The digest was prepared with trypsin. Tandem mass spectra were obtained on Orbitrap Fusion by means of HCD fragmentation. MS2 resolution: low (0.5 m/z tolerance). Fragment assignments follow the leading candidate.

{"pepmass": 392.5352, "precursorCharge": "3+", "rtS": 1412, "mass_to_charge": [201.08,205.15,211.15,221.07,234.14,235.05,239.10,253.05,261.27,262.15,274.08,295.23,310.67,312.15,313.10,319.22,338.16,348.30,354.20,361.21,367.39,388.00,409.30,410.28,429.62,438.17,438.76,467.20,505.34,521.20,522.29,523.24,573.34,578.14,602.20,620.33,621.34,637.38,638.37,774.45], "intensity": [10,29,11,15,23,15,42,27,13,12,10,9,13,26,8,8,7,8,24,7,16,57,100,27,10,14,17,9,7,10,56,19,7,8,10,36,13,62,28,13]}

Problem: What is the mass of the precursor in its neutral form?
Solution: Using (m/z − 1.00728) × 3, the mass is 1174.584 Da.

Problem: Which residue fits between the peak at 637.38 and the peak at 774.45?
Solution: With a residue mass of 137.06, histidine (H) matches the gap of 137.07.

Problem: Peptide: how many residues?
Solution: The peptide is 10 residues long.

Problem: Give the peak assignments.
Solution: 312.15: y2, 409.30: y3, 205.15: y3++, 522.29: y4, 637.38: y5, 774.45: y6, 388.00: y6++, 438.17: y7++, 295.23: y2-NH3, 505.34: y4-NH3, 620.33: y5-NH3, 261.27: b5-H2O++, 410.28: y3 isotope, 523.24: y4 isotope, 621.34: y5-NH3 isotope, 638.37: y5 isotope

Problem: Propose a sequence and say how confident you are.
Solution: NSVTHDIPHR (prob. 99%)

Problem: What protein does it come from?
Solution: Uncharacterized protein (At1g59710, A0A384L969), residues 124 to 133.